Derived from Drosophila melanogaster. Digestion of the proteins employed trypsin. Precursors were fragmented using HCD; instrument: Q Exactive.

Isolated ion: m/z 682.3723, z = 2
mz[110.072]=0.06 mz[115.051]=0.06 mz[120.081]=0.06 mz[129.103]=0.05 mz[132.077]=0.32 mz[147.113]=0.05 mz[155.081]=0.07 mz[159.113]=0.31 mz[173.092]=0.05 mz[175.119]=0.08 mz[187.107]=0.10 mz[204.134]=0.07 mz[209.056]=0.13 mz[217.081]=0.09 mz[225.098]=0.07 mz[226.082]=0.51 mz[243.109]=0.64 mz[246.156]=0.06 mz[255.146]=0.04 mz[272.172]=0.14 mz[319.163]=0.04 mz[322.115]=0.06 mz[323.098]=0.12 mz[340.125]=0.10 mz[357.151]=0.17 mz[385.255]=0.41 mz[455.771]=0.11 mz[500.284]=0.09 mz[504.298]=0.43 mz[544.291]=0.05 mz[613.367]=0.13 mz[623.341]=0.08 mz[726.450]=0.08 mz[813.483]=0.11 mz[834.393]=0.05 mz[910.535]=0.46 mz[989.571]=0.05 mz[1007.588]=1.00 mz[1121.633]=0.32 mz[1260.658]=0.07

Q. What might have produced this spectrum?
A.
#1 NQNPPSLLDLPR | 99%

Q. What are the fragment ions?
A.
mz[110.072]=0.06 [?] mz[115.051]=0.06 [?] mz[120.081]=0.06 [?] mz[129.103]=0.05 [?] mz[132.077]=0.32 [?] mz[147.113]=0.05 [?] mz[155.081]=0.07 [?] mz[159.113]=0.31 [?] mz[173.092]=0.05 [?] mz[175.119]=0.08 [y1] mz[187.107]=0.10 [?] mz[204.134]=0.07 [?] mz[209.056]=0.13 [?] mz[217.081]=0.09 [?] mz[225.098]=0.07 [b2-H2O] mz[226.082]=0.51 [b2-NH3] mz[243.109]=0.64 [b2] mz[246.156]=0.06 [?] mz[255.146]=0.04 [y2-NH3] mz[272.172]=0.14 [y2] mz[319.163]=0.04 [?] mz[322.115]=0.06 [?] mz[323.098]=0.12 [?] mz[340.125]=0.10 [b3-NH3] mz[357.151]=0.17 [b3] mz[385.255]=0.41 [y3] mz[455.771]=0.11 [y8++] mz[500.284]=0.09 [y4] mz[504.298]=0.43 [y9++] mz[544.291]=0.05 [?] mz[613.367]=0.13 [y5] mz[623.341]=0.08 [PPSLLD internal] mz[726.450]=0.08 [y6] mz[813.483]=0.11 [y7] mz[834.393]=0.05 [?] mz[910.535]=0.46 [y8] mz[989.571]=0.05 [y9-H2O] mz[1007.588]=1.00 [y9] mz[1121.633]=0.32 [y10] mz[1260.658]=0.07 [?]

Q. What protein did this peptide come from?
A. Zinc finger protein on ecdysone puffs (Pep, P41073), residues 99 to 110; the same sequence is also encoded elsewhere (other genes: 2).

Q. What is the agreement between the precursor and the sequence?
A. A theoretical m/z of 682.3701 puts the error at +3.3 ppm.

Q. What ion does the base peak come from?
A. The ion y9 gives the peak at m/z 1007.588; it corresponds to the last 9 residues (PPSLLDLPR), charge 1+.